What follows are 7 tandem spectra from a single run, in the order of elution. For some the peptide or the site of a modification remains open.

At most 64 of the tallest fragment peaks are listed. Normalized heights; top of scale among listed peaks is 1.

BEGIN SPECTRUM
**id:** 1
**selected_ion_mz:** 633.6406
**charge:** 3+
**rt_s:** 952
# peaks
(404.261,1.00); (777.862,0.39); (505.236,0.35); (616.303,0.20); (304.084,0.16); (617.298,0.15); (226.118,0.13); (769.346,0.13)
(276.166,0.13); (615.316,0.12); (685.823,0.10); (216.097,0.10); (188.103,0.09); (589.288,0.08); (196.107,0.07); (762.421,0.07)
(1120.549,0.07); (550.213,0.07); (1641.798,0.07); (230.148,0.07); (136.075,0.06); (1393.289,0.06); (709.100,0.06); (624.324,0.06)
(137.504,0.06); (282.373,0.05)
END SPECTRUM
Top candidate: NTKPSSYDENKPAYQR selected as M+1
Estimated confidence: 90%
Fragment assignments: 762.421 [y6]; 1120.549 [y9]; 685.823 [y11^2]; 777.862 [y13^2]; 216.097 [b2]; 615.316 [b6]; 617.298 [y5-NH3]; 769.346 [y13-NH3^2]; 188.103 [a2]; 550.213 [internal PSSYD]; 136.075 [imm Y]

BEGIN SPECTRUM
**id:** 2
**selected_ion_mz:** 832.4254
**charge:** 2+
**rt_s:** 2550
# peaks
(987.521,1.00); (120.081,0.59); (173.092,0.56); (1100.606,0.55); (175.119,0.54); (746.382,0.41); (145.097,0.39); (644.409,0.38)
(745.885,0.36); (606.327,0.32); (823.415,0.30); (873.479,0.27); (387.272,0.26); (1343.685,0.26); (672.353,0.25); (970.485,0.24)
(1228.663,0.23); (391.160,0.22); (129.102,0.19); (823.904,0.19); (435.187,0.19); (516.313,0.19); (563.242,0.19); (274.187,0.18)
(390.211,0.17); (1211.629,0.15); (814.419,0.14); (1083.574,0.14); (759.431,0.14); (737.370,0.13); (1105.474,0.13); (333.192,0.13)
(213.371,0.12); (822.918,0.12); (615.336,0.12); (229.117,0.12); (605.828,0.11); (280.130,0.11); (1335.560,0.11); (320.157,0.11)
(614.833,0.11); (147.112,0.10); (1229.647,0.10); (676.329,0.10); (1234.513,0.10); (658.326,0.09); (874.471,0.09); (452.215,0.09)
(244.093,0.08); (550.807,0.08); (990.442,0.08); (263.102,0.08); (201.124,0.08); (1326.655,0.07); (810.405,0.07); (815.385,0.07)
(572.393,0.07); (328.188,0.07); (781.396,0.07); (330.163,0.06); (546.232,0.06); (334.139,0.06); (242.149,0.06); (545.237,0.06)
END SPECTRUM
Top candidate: TAFDQLNNDKEIVR selected as M+1
Estimated confidence: 99%
Fragment assignments: 175.119 [y1]; 274.187 [y2]; 387.272 [y3]; 516.313 [y4]; 644.409 [y5]; 759.431 [y6]; 873.479 [y7]; 987.521 [y8]; 1100.606 [y9]; 550.807 [y9^2]; 1228.663 [y10]; 614.833 [y10^2]; 1343.685 [y11]; 672.353 [y11^2]; 745.885 [y12^2]; 781.396 [y13^2]; 173.092 [b2]; 320.157 [b3]; 435.187 [b4]; 563.242 [b5]; 676.329 [b6]; 970.485 [y8-NH3]; 1083.574 [y9-NH3]; 1211.629 [y10-NH3]; 605.828 [y10-H2O^2]; 606.327 [y10-NH3^2]; 1326.655 [y11-NH3]; 737.370 [y12-NH3^2]; 545.237 [b5-H2O]; 658.326 [b6-H2O]; 145.097 [a2]; 822.918 [p-H2O^2]; 823.415 [p-NH3^2]; 242.149 [internal QL]; 244.093 [internal DQ]; 263.102 [internal FD]; 334.139 [internal AFD]; 391.160 [internal FDQ]; 120.081 [imm F]; 615.336 [y10^2 13C]; 746.382 [y12^2 13C]

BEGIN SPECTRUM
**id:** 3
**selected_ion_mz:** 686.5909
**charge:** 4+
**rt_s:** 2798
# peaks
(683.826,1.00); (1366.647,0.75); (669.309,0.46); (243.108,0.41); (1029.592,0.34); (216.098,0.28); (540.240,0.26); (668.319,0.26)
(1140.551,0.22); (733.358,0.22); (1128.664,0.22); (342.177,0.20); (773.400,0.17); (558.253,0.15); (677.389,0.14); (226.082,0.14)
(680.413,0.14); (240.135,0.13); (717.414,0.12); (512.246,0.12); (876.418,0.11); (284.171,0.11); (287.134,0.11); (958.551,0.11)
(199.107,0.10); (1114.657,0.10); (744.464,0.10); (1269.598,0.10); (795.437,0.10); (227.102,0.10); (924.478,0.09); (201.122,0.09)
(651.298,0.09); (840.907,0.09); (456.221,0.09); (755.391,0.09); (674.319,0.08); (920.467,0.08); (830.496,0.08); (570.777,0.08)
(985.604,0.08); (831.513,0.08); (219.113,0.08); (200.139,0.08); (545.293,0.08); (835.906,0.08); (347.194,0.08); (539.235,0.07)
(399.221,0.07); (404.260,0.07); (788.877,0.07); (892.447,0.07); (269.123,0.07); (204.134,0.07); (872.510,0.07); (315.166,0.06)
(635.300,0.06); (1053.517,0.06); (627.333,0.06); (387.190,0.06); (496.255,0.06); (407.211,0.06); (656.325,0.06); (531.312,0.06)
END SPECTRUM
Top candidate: VEKESTVFAASQVPESEEDYITKR selected as M+1
Estimated confidence: 99%
Fragment assignments: 404.260 [y3]; 680.413 [y5]; 795.437 [y6]; 924.478 [y7]; 1053.517 [y8]; 1140.551 [y9]; 570.777 [y9^2]; 1269.598 [y10]; 635.300 [y10^2]; 1366.647 [y11]; 683.826 [y11^2]; 456.221 [y11^3]; 733.358 [y12^2]; 840.907 [y14^2]; 876.418 [y15^2]; 773.400 [b7]; 920.467 [b8]; 496.255 [b9^2]; 788.877 [y13-NH3^2]; 656.325 [b6-H2O]; 755.391 [b7-H2O]; 201.122 [a2]; 199.107 [internal PE-CO]; 216.098 [internal SQ]; 219.113 [internal FA]; 227.102 [internal PE]; 269.123 [internal ASQ-H2O]; 287.134 [internal ASQ]; 315.166 [internal SQV]; 387.190 [internal EKE]

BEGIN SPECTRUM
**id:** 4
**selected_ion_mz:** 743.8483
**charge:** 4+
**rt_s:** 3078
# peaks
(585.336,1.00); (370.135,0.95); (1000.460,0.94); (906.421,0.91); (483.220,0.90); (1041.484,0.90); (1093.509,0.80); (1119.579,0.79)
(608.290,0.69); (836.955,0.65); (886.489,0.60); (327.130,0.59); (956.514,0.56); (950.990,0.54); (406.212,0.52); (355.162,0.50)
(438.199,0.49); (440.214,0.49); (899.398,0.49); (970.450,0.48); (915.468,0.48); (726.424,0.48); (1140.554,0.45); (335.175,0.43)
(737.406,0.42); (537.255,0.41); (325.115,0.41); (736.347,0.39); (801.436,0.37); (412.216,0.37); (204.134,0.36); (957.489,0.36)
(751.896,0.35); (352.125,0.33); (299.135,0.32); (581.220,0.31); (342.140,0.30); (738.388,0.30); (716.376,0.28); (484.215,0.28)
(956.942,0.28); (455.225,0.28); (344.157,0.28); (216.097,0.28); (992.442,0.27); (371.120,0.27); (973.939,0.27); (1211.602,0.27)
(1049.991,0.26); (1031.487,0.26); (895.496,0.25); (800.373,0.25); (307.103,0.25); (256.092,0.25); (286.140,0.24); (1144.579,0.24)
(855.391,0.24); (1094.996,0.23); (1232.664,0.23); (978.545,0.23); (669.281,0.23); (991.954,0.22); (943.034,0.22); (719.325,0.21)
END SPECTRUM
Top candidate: EGSNIDAVSVSTPDHNHAVAAYQAMAMGK selected as M+1
Estimated confidence: 99%
Fragment assignments: 204.134 [y2]; 335.175 [y3]; 406.212 [y4]; 537.255 [y5]; 608.290 [y6]; 736.347 [y7]; 970.450 [y9]; 1041.484 [y10]; 1140.554 [y11]; 1211.602 [y12]; 800.373 [y15^2]; 906.421 [y17^2]; 956.942 [y18^2]; 1000.460 [y19^2]; 1049.991 [y20^2]; 1093.509 [y21^2]; 719.325 [y7-NH3]; 991.954 [y19-NH3^2]; 256.092 [b3-H2O]; 370.135 [b4-H2O]; 371.120 [b4-NH3]; 483.220 [b5-H2O]; 669.281 [b7-H2O]; 855.391 [b9-H2O]; 286.140 [internal DAV]

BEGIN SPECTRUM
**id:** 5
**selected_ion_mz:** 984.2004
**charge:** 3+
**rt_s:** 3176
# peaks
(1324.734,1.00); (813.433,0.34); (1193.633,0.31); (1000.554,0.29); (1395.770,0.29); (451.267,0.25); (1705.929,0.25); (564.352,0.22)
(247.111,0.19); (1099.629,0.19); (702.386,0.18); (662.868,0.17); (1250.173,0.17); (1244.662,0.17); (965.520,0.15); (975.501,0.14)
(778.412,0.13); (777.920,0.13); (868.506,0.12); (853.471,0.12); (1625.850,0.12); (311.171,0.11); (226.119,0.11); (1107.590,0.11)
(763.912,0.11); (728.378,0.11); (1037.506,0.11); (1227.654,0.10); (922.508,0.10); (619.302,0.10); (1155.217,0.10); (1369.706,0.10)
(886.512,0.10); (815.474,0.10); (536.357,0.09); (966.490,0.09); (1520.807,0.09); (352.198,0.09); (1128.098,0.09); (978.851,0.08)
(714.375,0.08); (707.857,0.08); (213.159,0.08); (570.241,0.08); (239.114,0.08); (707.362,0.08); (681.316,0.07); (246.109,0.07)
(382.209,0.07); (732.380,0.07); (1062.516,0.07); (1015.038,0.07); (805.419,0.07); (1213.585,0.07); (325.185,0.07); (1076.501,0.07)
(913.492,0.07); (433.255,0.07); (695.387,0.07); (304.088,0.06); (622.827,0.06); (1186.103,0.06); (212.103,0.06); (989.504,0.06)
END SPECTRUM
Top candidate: VLTHIMNLANHPNVAPQVNAITNAQLR selected as M+1
Estimated confidence: 99%
Fragment assignments: 702.386 [y6]; 815.474 [y7]; 886.512 [y8]; 1000.554 [y9]; 1099.629 [y10]; 1324.734 [y12]; 662.868 [y12^2]; 1395.770 [y13]; 1705.929 [y16]; 853.471 [y16^2]; 1128.098 [y21^2]; 1193.633 [y22^2]; 1250.173 [y23^2]; 213.159 [b2]; 451.267 [b4]; 564.352 [b5]; 695.387 [b6]; 922.508 [b8]; 1107.590 [b10]; 1244.662 [b11]; 622.827 [b11^2]; 728.378 [b13^2]; 777.920 [b14^2]; 1625.850 [b15]; 813.433 [b15^2]; 868.506 [y8-H2O]; 913.492 [y17-NH3^2]; 433.255 [b4-H2O]; 1227.654 [b11-NH3]; 536.357 [a5]; 212.103 [internal PN]; 226.119 [internal PQ]; 239.114 [internal TH]; 311.171 [internal PNV]; 325.185 [internal PQV]; 352.198 [internal LTH]; 382.209 [internal PNVA]

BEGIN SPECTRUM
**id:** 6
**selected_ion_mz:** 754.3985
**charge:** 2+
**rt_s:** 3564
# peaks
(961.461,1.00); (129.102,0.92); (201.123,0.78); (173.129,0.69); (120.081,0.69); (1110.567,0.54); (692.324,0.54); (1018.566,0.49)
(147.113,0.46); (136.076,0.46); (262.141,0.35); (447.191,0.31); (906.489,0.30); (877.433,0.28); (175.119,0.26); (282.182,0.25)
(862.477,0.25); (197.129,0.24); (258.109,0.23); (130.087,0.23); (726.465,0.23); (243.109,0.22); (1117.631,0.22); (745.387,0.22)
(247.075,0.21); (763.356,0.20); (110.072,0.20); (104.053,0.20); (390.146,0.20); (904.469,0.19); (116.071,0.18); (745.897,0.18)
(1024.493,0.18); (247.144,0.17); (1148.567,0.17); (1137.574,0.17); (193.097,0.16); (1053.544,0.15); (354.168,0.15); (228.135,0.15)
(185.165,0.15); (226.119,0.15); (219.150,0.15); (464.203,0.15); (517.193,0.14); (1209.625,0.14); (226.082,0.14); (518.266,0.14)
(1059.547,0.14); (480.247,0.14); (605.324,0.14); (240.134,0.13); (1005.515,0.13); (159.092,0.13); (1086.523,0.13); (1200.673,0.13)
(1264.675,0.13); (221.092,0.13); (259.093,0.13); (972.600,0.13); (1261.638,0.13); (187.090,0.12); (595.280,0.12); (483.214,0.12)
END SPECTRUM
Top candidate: NQM[+15.9949]VGVFNLELAR selected as M+1
Estimated confidence: 90%
Fragment assignments: 175.119 [y1]; 862.477 [y7]; 1018.566 [y9]; 1117.631 [y10]; 1264.675 [y11]; 243.109 [b2]; 390.146 [b3]; 1261.638 [b11]; 1200.673 [y11-CH4SO]; 226.082 [b2-NH3]; 745.387 [p-NH3^2]; 104.053 [imm M]; 120.081 [imm F]

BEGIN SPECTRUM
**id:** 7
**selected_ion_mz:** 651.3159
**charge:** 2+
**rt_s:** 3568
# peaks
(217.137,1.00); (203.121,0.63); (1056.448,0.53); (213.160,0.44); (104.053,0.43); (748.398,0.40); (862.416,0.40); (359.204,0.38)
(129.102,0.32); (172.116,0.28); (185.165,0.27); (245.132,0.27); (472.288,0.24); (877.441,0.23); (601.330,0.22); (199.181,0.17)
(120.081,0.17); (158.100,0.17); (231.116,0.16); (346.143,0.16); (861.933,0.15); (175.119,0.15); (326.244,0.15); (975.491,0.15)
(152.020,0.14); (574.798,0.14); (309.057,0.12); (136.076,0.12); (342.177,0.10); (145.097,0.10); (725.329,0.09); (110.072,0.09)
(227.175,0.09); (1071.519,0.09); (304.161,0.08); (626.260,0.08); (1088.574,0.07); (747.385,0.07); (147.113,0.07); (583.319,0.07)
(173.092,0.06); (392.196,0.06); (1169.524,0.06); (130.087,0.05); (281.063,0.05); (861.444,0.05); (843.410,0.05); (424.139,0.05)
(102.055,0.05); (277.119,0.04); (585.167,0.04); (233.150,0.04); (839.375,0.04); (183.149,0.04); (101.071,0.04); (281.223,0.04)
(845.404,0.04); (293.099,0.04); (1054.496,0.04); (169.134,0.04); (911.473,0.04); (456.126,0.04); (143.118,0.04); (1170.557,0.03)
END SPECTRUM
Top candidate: MVDLMQ[+0.9840]HVNTL
Estimated confidence: 45%
Fragment assignments: 233.150 [y2]; 583.319 [y5]; 843.410 [y7]; 1071.519 [y9]; 231.116 [b2]; 346.143 [b3]; 1054.496 [y9-NH3]; 203.121 [a2]; 104.053 [imm M]; 110.072 [imm H]

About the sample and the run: The sample comes from Maribacter sp. MAR_2009_72. Recorded for this sample: strain: MAR_2009_72 (DSM 29384); material: cells; medium: HaHa_100V with 0.3 g/L casamino acids; treatment: galactose; dose: 2 g/L; time: harvest at OD600 0.25. The protease here was trypsin. Acquisition details: instrument Q Exactive HF, fragmentation HCD.